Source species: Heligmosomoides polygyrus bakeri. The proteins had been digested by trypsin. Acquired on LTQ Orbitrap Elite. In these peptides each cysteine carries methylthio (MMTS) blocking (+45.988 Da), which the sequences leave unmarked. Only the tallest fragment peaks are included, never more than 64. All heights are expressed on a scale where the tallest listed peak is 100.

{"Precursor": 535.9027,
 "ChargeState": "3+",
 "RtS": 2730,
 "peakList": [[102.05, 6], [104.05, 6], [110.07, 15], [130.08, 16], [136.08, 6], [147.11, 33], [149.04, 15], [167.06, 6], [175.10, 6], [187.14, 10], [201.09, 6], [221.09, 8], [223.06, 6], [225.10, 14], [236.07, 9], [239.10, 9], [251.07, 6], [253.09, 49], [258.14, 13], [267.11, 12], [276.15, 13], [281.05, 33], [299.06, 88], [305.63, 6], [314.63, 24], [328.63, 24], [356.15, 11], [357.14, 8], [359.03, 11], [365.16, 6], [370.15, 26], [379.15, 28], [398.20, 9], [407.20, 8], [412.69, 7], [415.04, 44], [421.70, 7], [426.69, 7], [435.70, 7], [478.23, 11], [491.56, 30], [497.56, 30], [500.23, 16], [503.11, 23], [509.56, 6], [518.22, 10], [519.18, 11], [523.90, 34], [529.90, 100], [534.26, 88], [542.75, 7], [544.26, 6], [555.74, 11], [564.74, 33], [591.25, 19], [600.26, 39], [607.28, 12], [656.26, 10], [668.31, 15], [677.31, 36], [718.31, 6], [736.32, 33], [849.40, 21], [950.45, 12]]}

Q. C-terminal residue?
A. Lysine, symbol K.

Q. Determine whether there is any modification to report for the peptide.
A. Nope.

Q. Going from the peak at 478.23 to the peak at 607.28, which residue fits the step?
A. Gap: 129.05 | Match: glutamate (E) | Residue mass: 129.04

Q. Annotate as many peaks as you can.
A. 147.11 [y1 +K], 276.15 [y2 +E], 407.20 [y3 +M], 478.23 [y4 +A], 607.28 [y5 +E], 736.32 [y6 +E], 849.40 [y7 +L], 950.45 [y8 +T], 544.26 [y9²⁺ +H], 677.31 [y11²⁺ +HE], 497.56 [y12³⁺ +H], 253.09 [b2 +DH], 656.26 [b5 +HEH], 328.63 [b5²⁺], 379.15 [b6²⁺ +T], 435.70 [b7²⁺ +L], 564.74 [b9²⁺ +EE], 600.26 [b10²⁺ +A], 258.14 [y2-H2O], 718.31 [y6-H2O], 668.31 [y11-H2O²⁺], 370.15 [b6-H2O²⁺], 426.69 [b7-H2O²⁺], 555.74 [b9-H2O²⁺], 591.25 [b10-H2O²⁺], 225.10 [a2], 529.90 [p-H2O³⁺], 267.11 [int(HE)], 102.05 [E immonium], 104.05 [M immonium], 110.07 [H immonium]

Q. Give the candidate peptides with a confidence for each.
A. DHHEHTLEEAMEK
Est. probability: 99%
Other possibilities: n/a